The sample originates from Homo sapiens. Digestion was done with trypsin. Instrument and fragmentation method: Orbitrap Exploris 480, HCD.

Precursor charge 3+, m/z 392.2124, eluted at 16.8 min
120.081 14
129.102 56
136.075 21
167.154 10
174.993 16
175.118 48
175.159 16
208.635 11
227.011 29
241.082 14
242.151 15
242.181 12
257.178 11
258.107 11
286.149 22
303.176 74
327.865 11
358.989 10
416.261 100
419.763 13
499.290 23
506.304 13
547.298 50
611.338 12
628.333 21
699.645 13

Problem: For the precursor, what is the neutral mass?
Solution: Applying (m/z − 1.00728) × 3 yields 1173.615 Da.

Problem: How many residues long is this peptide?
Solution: 9 amino acid residues.

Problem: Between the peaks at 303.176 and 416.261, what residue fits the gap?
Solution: The two peaks differ by 113.085; this matches leucine or isoleucine (L/I), residue mass 113.084.

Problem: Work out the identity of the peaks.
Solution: 175.118 is y1; 303.176 is y2; 416.261 is y3; 208.635 is y3^2; 547.298 is y4; 499.290 is b4; 628.333 is b5; 286.149 is y2-NH3; 242.151 is internal LQ; 258.107 is internal QE

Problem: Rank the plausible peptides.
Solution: KLQEEMLQR [99%]

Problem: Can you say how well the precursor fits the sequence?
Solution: The m/z calculates to 392.2131, so the error is -1.9 ppm.

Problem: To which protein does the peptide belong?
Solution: Vimentin (VIM, P08670), residues 188 to 196.